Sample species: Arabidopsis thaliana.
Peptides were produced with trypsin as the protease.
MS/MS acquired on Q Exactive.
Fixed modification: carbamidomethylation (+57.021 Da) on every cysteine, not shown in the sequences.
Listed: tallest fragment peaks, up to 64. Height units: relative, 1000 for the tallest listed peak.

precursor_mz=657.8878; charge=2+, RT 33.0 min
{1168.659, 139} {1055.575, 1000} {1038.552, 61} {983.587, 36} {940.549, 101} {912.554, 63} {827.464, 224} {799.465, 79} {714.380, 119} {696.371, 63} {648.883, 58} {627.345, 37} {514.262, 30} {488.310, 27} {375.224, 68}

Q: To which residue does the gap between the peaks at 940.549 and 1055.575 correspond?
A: Subtraction gives 115.026, which matches the residue mass of aspartate (D) (115.027).

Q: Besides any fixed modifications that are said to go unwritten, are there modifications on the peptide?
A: No, there is none to report.

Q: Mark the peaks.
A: 375.224 y3, 488.310 y4, 514.262 b4, 627.345 b5, 648.883 precursor-18^2, 696.371 b6-18, 714.380 b6, 799.465 a7, 827.464 b7, 912.554 a8, 940.549 b8, 1038.552 b9-17, 1055.575 b9, 1168.659 b10

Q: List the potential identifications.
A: RLDELSIIDLK
Estimated confidence: secure

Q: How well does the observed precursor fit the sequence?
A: A theoretical m/z of 657.8850 puts the error at +4.2 ppm.

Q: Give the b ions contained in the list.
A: b4, b5, b6, b7, b8, b9 and b10.

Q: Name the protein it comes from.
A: 5-amino-6-(5-phospho-D-ribitylamino)uracil phosphatase, chloroplastic (PYRP2, Q9LDD5), residues 329 to 339; it is shared, with other genes numbering 3.

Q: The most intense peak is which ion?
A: The identity of the m/z 1055.575 peak is b9: the first 9 residues (RLDELSIID), charge 1+.